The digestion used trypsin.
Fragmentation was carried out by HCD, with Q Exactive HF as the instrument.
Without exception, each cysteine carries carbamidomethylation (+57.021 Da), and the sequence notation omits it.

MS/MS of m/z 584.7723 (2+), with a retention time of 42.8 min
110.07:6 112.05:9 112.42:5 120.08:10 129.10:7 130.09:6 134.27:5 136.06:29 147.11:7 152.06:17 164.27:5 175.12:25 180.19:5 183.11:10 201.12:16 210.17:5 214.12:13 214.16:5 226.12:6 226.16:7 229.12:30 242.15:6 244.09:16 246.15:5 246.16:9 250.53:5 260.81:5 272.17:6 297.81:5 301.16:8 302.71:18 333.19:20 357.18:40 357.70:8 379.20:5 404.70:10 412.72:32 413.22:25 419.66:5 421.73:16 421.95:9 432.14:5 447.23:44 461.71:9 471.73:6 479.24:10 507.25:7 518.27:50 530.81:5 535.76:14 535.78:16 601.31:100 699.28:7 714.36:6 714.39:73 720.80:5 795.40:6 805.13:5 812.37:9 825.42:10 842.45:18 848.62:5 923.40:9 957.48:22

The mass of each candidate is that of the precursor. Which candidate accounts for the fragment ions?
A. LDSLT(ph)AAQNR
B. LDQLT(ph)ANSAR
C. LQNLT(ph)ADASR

Answer: B, LDQLT(ph)ANSAR. b and y ion matches: 2 for A, 10 for B and 3 for C.

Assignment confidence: 99%
Explained peaks:
- 175.12: y1
- 201.12: a2
- 214.16: QL-CO internal
- 229.12: b2
- 242.15: QL internal
- 244.09: DQ internal
- 246.16: y2
- 301.16: y6-H3PO4(2+)
- 333.19: y3
- 357.18: b3
- 357.70: y7-H3PO4(2+)
- 421.73: y8-H3PO4(2+)
- 447.23: y4
- 461.71: y8-H2O(2+)
- 479.24: y9-H3PO4(2+)
- 518.27: y5
- 535.78: precursor-H3PO4(2+)
- 601.31: y6-H3PO4
- 699.28: y6
- 714.39: y7-H3PO4
- 812.37: y7
- 842.45: y8-H3PO4
- 923.40: b8
- 957.48: y9-H3PO4